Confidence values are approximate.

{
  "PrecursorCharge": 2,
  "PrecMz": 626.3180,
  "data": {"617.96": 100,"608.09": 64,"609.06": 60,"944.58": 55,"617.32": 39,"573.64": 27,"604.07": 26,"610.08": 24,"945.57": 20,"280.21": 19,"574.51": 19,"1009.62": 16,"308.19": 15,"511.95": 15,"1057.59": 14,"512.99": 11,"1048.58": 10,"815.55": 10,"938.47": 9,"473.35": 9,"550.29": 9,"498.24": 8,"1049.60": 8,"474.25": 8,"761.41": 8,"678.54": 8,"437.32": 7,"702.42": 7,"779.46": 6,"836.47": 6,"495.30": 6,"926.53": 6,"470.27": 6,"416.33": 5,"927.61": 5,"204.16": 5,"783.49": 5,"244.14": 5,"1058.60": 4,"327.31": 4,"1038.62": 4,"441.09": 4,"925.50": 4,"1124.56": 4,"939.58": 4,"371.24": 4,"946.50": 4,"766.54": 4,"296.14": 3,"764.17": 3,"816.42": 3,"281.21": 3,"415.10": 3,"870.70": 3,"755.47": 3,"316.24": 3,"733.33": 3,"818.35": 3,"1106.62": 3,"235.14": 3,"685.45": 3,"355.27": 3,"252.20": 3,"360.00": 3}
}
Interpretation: H(+57.02)IELQTGPDGK
Match confidence: likely, 70%
Lower-ranked matches: (+57.02)-HIELQTGPDGK (long shot, 20%)
The peaks do not settle the modification site.
Taxon: Saccharomyces cerevisiae
Peak identities for the leading candidate:
204.16: y2
280.21: a2
308.19: b2
416.33: y4
437.32: b3
473.35: y5
550.29: b4
617.32: prec-H2O^2
678.54: b5
685.45: y7-NH3
702.42: y7
761.41: b6-H2O
779.46: b6
815.55: y8
816.42: y8+i
836.47: b7
926.53: y9-H2O
944.58: y9
945.57: y9+i
1048.58: b9
1049.60: b9+i
1057.59: y10
1058.60: y10+i

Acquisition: Sample from Saccharomyces cerevisiae. Sample conditions: material: Snf2-GFP affinity purification; extract: GFP nanobody pull-down, in-gel trypsin digest. Digestion of the proteins employed trypsin. These spectra were measured on Orbitrap Fusion. Fragment masses are of low resolution, good to about 0.5 m/z.